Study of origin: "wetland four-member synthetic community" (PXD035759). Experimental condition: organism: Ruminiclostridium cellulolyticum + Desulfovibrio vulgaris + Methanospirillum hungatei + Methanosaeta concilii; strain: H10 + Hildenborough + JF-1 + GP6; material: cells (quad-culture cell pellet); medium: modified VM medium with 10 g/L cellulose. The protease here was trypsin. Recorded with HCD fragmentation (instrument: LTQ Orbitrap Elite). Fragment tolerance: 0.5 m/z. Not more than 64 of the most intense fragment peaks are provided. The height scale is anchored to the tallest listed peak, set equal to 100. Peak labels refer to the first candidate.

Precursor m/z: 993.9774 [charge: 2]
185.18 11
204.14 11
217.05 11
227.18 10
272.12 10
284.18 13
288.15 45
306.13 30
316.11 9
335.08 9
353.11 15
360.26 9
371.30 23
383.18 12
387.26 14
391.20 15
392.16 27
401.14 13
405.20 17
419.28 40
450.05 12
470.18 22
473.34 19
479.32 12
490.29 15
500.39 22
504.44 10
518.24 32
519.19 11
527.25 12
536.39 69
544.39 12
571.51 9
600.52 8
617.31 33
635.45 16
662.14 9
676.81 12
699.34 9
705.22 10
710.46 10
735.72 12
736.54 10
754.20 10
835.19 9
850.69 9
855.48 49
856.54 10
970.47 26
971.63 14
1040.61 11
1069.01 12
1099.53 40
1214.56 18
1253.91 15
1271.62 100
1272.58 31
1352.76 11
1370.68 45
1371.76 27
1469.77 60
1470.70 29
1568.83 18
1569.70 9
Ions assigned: {"1271.62": "y13", "536.39": "y6", "1469.77": "y15", "855.48": "y9", "1370.68": "y14", "288.15": "b3-H2O", "419.28": "b4", "1099.53": "y11", "617.31": "b6", "518.24": "b5", "1272.58": "y13 isotope", "306.13": "b3", "1470.70": "y15 isotope", "1371.76": "y14 isotope", "392.16": "y4", "970.47": "y10", "500.39": "b5-H2O", "1214.56": "y12", "1568.83": "y16", "635.45": "y7", "391.20": "a4", "490.29": "a5", "971.63": "y10 isotope", "479.32": "y5", "204.14": "y2", "519.19": "b5 isotope", "1352.76": "b13", "856.54": "y9 isotope", "1569.70": "y16 isotope"}
Likeliest peptide: FSALVVVGDEN(+0.98)GYVGSGMGK
Assignment confidence: 0.98
Alternative assignments: none close
Modified residues: deamidation on N11
Molecular formula: C87H135N21O30S
Calculated monoisotopic mass: 1985.9404 Da
Error: -0.1 ppm
Intensity explained: 68%
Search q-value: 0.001
Protein match: Small ribosomal subunit protein uS5 (rpsE, B8I7Z6)
Position in protein: 34-53
Observed mass: 1985.940 Da